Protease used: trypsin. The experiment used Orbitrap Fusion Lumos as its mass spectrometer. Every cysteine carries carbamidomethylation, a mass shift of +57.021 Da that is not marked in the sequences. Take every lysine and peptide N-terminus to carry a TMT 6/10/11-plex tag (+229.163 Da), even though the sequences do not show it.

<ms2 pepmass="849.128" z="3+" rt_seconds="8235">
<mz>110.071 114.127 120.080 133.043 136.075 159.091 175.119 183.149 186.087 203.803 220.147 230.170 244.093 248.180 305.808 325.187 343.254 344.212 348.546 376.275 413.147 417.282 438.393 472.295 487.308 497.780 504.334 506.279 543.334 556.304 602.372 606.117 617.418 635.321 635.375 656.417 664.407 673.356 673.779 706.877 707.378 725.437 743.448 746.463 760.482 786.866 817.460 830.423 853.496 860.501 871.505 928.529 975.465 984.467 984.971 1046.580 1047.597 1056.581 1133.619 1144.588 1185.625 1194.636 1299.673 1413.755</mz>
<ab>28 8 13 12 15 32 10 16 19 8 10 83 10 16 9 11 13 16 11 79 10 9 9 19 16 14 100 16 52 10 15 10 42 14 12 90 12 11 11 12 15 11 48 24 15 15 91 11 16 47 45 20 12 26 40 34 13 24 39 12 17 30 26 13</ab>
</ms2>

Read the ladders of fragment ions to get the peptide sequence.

Precursor m/z 849.128 at 3+ works out to 2544.362 Da neutral mass.

y series | from C-terminus | start H2O + H+ (19.018):
y1 376.275: +357.257 = K(+229.16)
y2 504.334: +128.059 = Q
y3 617.418: +113.084 = L/I
y4 746.463: +129.045 = E
y5 860.501: +114.038 = N
y6 1046.580: +186.079 = W
y7 1133.619: +87.039 = S
Subtracting the last y ion from MH+: 1411.75 = a stretch of undetermined residues

Start at 1.007 (a proton) and follow the b series from the N-terminus:
b1 343.254: +342.247 = L/I with the terminal +229.16
b2 472.295: +129.041 = E
b3 543.334: +71.039 = A
b4 656.417: +113.083 = L/I
b5 743.448: +87.031 = S
b6 871.505: +128.057 = Q
b7 928.529: +57.024 = G
b8 1056.581: +128.052 = Q
b9 1185.625: +129.044 = E
b10 1299.673: +114.048 = N

The complement of y 1133.619 lies 113.08 from b 1299.673: L/I

matched_peptide = LEALSQGQENLSWNEIQK; calculated_mass = 2544.359 Da. These steps cannot tell L from I.

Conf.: 99%
Peaks accounted for: 376.28 y1 | 504.33 y2 | 617.42 y3 | 746.46 y4 | 860.50 y5 | 1046.58 y6 | 1133.62 y7 | 343.25 b1 | 472.30 b2 | 543.33 b3 | 656.42 b4 | 743.45 b5 | 871.51 b6 | 928.53 b7 | 1056.58 b8 | 1185.63 b9 | 1299.67 b10 | 487.31 y2-NH3 | 725.44 b5-H2O | 853.50 b6-H2O | 186.09 QG internal | 244.09 EN internal | 159.09 imm(W) | 230.17 cleaved tag